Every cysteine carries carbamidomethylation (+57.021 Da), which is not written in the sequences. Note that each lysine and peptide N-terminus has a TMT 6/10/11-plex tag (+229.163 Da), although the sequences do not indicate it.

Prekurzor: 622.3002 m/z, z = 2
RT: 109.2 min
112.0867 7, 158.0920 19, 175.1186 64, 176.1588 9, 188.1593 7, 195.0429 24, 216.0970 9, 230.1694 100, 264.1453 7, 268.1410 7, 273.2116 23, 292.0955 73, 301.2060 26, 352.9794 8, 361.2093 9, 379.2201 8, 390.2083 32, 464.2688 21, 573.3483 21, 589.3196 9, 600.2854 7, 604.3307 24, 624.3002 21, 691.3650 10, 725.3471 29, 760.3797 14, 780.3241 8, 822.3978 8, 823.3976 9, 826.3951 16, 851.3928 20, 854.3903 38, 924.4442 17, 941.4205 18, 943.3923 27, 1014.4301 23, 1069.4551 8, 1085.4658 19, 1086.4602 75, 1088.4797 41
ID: AYCTESQR
Assignment confidence: near certain
Molecular formula: C48[13C]4H83N14[15N]O18S
Intensity explained: 49%
Cleavages seen: 7 of 7
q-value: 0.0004
Species: Chlamydomonas reinhardtii
Explained peaks:
112.0867 7 [imm. R-NH3], 158.0920 19 [y1-NH3], 175.1186 64 [y1], 176.1588 9 [none], 188.1593 7 [none], 195.0429 24 [none], 216.0970 9 [none], 230.1694 100 [intact tag], 264.1453 7 [none], 268.1410 7 [none], 273.2116 23 [a1], 292.0955 73 [none], 301.2060 26 [b1], 352.9794 8 [none], 361.2093 9 [none], 379.2201 8 [none], 390.2083 32 [y3], 464.2688 21 [b2], 573.3483 21 [none], 589.3196 9 [none], 600.2854 7 [none], 604.3307 24 [none], 624.3002 21 [b3], 691.3650 10 [none], 725.3471 29 [b4], 760.3797 14 [none], 780.3241 8 [y6], 822.3978 8 [none], 823.3976 9 [none], 826.3951 16 [a5], 851.3928 20 [none], 854.3903 38 [b5], 924.4442 17 [none], 941.4205 18 [b6], 943.3923 27 [y7], 1014.4301 23 [none], 1069.4551 8 [none], 1085.4658 19 [none], 1086.4602 75 [none], 1088.4797 41 [none]

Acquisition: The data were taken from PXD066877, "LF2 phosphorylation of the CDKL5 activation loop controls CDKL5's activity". Material from Chlamydomonas reinhardtii was analysed. Conditions of this sample: method: TMT 6-plex, Q Exactive Plus. Proteins were digested with trypsin. Fragmentation mode: HCD.